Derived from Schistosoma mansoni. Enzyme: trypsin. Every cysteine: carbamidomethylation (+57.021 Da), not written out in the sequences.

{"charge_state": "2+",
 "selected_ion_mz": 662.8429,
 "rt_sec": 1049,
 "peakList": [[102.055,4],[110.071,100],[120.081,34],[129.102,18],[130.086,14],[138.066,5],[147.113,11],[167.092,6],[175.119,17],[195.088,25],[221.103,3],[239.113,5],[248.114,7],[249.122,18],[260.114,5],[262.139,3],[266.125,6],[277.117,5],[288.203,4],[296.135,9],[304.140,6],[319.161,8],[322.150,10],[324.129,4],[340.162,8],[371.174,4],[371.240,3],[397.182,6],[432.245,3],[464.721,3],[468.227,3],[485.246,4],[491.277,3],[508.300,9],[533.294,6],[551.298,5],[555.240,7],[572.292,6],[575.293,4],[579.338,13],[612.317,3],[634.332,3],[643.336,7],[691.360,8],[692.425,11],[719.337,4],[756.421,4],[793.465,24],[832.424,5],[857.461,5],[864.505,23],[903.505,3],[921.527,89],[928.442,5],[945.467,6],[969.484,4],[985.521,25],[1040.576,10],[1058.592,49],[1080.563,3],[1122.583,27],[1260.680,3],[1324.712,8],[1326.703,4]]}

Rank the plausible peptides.
TTHGATLAHM[Oxidation]IR [0.99]

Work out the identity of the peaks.
110.071 (immonium H), 921.527 (y9-CH4SO), 1122.583 (y10), 985.521 (y9), 793.465 (y7-CH4SO), 864.505 (y8-CH4SO), 175.119 (y1), 579.338 (y5-CH4SO), 322.150 (b3-H2O), 508.300 (y4-CH4SO), 296.135 (internal-THG), 340.162 (b3), 643.336 (y5), 572.292 (y4), 397.182 (b4), 266.125 (internal-HGA), 857.461 (y7), 288.203 (y2), 756.421 (y6), 371.240 (y3-CH4SO), 468.227 (b5), 612.317 (y11^2)

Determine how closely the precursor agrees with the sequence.
Compared with the calculated m/z (662.8432), the error amounts to -0.4 ppm.

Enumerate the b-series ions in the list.
b3, b4 and b5.